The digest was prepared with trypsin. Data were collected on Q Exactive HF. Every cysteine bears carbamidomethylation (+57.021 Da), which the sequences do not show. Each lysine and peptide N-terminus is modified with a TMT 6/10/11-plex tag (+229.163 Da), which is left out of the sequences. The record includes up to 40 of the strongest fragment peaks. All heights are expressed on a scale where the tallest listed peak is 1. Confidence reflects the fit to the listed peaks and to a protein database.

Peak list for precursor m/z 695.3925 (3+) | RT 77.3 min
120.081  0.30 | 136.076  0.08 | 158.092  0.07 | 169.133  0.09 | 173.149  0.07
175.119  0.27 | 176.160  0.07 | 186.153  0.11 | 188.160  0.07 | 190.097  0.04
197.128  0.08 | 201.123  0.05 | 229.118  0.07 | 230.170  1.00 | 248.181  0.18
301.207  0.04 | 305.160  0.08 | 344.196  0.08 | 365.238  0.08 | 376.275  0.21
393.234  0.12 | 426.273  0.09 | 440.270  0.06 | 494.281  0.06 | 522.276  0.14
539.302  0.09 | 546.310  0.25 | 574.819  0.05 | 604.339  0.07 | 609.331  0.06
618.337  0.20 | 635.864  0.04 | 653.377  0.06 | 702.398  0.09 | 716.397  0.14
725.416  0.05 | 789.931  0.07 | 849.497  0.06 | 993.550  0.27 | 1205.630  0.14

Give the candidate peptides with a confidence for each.
YEKPDGSPVFIAFR - 99%

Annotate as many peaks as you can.
175.119 = y(1), 653.377 = y(5), 849.497 = y(7), 993.550 = y(9), 1205.630 = y(11), 393.234 = b(1), 522.276 = b(2), 440.270 = b(3)(2+), 546.310 = b(5)(2+), 574.819 = b(6)(2+), 618.337 = b(7)(2+), 716.397 = b(9)(2+), 789.931 = b(10)(2+), 158.092 = y(1)-NH3, 305.160 = y(2)-NH3, 609.331 = b(7)-H2O(2+), 365.238 = a(1), 494.281 = a(2), 169.133 = PV-CO internal, 197.128 = PV internal, 344.196 = PVF internal, 120.081 = immonium F, 136.076 = immonium Y, 230.170 = tag ion